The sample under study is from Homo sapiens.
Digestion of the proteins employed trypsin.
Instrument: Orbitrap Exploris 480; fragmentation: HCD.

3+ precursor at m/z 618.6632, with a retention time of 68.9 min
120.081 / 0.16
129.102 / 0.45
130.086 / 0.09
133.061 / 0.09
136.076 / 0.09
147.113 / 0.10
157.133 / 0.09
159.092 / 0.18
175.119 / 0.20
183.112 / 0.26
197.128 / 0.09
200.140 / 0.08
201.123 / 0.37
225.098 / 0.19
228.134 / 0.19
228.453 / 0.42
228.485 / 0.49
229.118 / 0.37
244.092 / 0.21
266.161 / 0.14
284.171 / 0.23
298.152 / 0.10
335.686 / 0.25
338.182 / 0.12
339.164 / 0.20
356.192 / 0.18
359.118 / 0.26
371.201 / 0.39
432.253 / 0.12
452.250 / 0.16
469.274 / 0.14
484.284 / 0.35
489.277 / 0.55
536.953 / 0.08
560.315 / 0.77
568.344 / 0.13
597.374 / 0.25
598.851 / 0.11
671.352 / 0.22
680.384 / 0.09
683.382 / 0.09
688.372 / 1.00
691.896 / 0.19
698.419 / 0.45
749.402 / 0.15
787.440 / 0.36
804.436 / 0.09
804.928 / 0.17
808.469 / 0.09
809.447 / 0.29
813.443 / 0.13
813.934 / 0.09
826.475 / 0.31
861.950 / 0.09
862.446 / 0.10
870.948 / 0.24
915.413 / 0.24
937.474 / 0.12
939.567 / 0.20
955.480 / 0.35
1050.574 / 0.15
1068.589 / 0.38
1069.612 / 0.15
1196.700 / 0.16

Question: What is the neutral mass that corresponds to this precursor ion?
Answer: A neutral mass of 1852.968 Da follows from (m/z − 1.00728) × 3.

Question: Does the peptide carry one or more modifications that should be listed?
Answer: No modifications to list.

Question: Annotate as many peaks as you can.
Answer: y1-H2O at 129.102, y1-NH3 at 130.086, y1 at 147.113, immonium W at 159.092, a2 at 201.123, SH internal at 225.098, b2 at 229.118, DQ internal at 244.092, y2-H2O at 266.161, y2 at 284.171, LSH internal at 338.182, b3-H2O at 339.164, DQD internal at 359.118, y3 at 371.201, y4 at 484.284, y5 at 597.374, y10^2+ at 598.851, y11-NH3^2+ at 683.382, y11^2+ at 691.896, y6 at 698.419, y12^2+ at 749.402, y13-H2O^2+ at 804.436, y13-NH3^2+ at 804.928, y7-H2O at 808.469, y7-NH3 at 809.447, y13^2+ at 813.443, y7 at 826.475, y14-H2O^2+ at 861.950, y14-NH3^2+ at 862.446, y14^2+ at 870.948, b7 at 915.413, y8 at 939.567, y9-H2O at 1050.574, y9 at 1068.589, y10 at 1196.700

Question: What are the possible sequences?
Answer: LDQDWKEIQTLLSHK (confident, 99%)

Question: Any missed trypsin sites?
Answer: Missed cleavages: 1; C-terminal to K6.

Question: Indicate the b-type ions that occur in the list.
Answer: b2 and b7.

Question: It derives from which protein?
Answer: Nucleolar protein 14 (NOP14, P78316), residues 221 to 235.